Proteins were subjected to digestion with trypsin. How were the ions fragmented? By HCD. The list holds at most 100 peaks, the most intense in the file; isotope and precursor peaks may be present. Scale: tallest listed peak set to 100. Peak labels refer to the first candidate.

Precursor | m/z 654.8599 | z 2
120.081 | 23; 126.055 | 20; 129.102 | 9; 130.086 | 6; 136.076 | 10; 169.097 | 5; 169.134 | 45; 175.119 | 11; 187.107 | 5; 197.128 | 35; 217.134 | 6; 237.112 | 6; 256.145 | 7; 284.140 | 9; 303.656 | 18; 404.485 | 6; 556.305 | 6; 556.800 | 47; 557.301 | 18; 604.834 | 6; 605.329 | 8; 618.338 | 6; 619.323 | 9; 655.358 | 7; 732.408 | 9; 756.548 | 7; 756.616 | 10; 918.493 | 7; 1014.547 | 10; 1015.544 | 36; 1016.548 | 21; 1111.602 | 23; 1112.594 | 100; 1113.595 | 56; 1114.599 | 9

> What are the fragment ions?
175.119: y1 +R
619.323: y5
732.408: y6 +L
918.493: y7 +W
1015.544: y8 +P
1112.594: y9 +P
556.800: y9++
605.329: y10++ +P
197.128: b2 +VP
169.134: a2
256.145: internal PW-CO
284.140: internal PW
557.301: y9++ 13C
1016.548: y8 13C
1113.595: y9 13C
1114.599: y9 13C2

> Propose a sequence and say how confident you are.
1) VPPPWLIAMQ[Deamidated]R (confidence 90%)